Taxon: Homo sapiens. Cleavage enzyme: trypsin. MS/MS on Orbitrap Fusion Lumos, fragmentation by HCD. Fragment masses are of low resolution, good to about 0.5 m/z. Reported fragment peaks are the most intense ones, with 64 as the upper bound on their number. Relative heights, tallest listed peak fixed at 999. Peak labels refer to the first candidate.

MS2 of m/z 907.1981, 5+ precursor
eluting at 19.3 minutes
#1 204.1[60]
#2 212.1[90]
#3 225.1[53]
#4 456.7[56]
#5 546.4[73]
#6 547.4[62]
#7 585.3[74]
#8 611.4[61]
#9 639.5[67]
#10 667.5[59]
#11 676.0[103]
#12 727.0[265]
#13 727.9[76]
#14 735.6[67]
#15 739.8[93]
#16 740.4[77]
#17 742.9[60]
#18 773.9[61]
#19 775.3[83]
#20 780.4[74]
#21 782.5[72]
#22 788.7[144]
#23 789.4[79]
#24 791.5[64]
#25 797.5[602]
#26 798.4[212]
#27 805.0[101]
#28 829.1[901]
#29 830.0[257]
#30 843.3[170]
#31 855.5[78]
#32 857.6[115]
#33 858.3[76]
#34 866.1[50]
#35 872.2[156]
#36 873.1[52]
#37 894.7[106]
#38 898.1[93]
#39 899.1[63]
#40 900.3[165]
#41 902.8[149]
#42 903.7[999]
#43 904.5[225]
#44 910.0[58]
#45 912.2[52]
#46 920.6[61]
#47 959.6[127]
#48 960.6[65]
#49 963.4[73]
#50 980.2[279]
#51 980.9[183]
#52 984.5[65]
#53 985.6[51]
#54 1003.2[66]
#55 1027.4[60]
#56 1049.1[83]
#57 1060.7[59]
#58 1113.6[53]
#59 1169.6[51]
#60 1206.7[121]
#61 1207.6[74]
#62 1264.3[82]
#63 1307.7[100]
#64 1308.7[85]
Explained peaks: 546.4 y4, 775.3 y6, 456.7 y7²⁺, 1169.6 y10, 585.3 y10²⁺, 727.0 y13²⁺, 791.5 y14²⁺, 1049.1 y18²⁺, 1113.6 y19²⁺, 1206.7 y21²⁺, 805.0 y21³⁺, 1264.3 y22²⁺, 843.3 y22³⁺, 1307.7 y23²⁺, 872.2 y23³⁺, 980.2 y26³⁺, 225.1 b2, 611.4 b11²⁺, 676.0 b12²⁺, 739.8 b13²⁺, 797.5 b14²⁺, 902.8 b16²⁺, 959.6 b17²⁺, 1060.7 b19²⁺, 903.7 prec-H2O⁵⁺
Peptide: HSQGLRDQGNQEQDPNISN[+0.9840]GEEEEEKEPGEVGTHNDNQER as its M+1 isotope (prob. 90%)
Elemental formula: C179H276N60O79
Calculated monoisotopic mass: 4529.9424 Da
Backbone bonds with an ion: 17 of 39
From protein: SPARC-like protein 1 (SPARCL1, Q14515)
Precursor neutral mass: 4530.954 Da (M+1 peak)
Residues the ladder does not order: H1-S2, Q3-Q11, P15-N16, G20-E21, E23-K26, P28-E30, V31-T33, N35-D36, N37-R40